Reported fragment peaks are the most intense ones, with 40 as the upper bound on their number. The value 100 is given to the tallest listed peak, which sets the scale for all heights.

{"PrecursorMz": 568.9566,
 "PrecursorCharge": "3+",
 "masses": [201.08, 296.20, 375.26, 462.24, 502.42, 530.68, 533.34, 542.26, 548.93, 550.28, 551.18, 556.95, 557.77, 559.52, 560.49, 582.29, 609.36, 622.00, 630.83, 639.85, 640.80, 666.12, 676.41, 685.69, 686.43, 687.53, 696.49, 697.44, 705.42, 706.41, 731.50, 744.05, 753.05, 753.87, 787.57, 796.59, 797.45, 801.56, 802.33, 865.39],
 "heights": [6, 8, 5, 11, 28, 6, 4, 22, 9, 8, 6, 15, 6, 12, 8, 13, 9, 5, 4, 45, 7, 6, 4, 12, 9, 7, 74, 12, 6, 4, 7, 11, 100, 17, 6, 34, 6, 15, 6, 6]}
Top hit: LSILDNHSSEFSVTR (almost certain)
Modifications: none
Precursor error: +0.1 ppm
Cleavages seen: 8 of 14
Residues whose order the peaks leave open: N6-E10, V13-R15
Assigned peaks: 753.05 y13++, 696.49 y12++, 639.85 y11++, 796.59 y14++, 502.42 y13+++, 542.26 b5, 582.29 y10++, 744.05 y13-H2O++, 462.24 y4, 548.93 b10++, 609.36 y5, 296.20 b3-H2O, 201.08 b2, 666.12 b12++, 375.26 y3

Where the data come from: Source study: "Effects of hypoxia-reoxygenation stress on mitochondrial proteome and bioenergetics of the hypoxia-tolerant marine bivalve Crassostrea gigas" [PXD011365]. This one is from Magallana gigas. Sample conditions: material: gill mitochondria; extract: phosphoprotein-enriched mitochondrial proteins. Cleavage enzyme: trypsin. The fragment scans are low resolution (about ±0.5 m/z).